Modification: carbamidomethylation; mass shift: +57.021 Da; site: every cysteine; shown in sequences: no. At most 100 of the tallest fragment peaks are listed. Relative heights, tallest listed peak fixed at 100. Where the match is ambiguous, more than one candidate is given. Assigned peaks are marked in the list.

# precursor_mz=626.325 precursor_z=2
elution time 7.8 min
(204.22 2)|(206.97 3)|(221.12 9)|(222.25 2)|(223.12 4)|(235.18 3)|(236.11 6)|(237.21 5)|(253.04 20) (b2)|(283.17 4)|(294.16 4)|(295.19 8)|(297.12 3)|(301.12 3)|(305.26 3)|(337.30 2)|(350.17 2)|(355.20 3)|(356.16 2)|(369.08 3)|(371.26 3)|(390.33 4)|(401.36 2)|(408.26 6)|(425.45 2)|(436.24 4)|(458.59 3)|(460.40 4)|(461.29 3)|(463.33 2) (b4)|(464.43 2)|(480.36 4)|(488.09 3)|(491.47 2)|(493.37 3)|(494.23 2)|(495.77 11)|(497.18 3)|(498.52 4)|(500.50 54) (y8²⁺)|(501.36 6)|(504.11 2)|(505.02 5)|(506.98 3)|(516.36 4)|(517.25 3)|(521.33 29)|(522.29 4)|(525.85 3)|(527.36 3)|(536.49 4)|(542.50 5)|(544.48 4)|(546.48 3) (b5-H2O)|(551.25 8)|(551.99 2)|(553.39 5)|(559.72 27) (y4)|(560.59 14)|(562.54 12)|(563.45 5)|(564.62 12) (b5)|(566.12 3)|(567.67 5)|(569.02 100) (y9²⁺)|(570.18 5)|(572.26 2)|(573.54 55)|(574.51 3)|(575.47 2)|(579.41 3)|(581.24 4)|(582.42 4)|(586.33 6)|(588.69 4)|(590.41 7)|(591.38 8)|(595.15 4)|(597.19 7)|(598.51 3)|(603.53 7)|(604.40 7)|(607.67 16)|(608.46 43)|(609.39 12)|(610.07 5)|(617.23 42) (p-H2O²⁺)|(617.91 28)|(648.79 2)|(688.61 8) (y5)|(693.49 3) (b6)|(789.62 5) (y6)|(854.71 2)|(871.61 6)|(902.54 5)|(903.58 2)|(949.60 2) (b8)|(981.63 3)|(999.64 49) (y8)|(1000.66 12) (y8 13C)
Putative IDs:
#1 DHPLTEQQRK (firm, 99%)
Mods: none | Molecular formula: C52H86N18O18 | Calculated mass: 1250.6367 Da | Explained intensity: 39% | Bond coverage: 6 of 9 | Measured neutral mass: 1250.635 Da | Order not shown by the fragments: P3-L4, R9-K10

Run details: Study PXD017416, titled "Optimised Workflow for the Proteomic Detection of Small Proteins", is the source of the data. The sample under study is from Bacillus subtilis subsp. subtilis str. 168. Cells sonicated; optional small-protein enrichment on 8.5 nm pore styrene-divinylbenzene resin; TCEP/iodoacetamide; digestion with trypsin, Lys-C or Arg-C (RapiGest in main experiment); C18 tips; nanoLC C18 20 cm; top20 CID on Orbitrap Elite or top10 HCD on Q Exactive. Conditions of this sample: strain: 168 trp+; material: cells (intracellular proteins); extract: Lys-C digest; method: LTQ Orbitrap Elite, CID. Digestion of the proteins employed trypsin. Fragmentation technique: CID. MS2 resolution: low (0.5 m/z tolerance).